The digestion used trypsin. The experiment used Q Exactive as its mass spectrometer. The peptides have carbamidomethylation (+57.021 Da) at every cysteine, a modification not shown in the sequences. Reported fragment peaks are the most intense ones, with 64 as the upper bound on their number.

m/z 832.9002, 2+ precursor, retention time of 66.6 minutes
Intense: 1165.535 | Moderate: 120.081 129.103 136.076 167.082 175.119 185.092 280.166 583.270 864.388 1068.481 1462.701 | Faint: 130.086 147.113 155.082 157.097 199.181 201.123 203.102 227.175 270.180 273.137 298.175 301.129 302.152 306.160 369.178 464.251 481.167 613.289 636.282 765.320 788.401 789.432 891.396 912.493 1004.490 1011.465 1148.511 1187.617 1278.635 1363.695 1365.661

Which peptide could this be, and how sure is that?
* TTPSLPGFVENSEMR [99%]

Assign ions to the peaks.
y1 at 175.119; y2 at 306.160; y5 at 636.282; y6 at 765.320; y7 at 864.388; y8 at 1011.465; y9 at 1068.481; y10 at 1165.535; y10^2+ at 583.270; y12 at 1365.661; y13 at 1462.701; b2 at 203.102; y10-17 at 1148.511; b2-18 at 185.092; b4-18 at 369.178; internal PG at 155.082; internal SL at 201.123; internal PSL-18 at 280.166; internal PSL at 298.175; internal PGF at 302.152; immonium F at 120.081

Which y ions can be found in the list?
y1, y2, y5, y6, y7, y8, y9, y10, y12 and y13.

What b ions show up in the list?
b2.

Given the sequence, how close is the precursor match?
By calculation the m/z is 832.9011, which means an error of -1.0 ppm.

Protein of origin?
CBS domain-containing protein CBSX6 (CBSX6, Q8GZA4), residues 51 to 65; it is shared, with other genes numbering 2.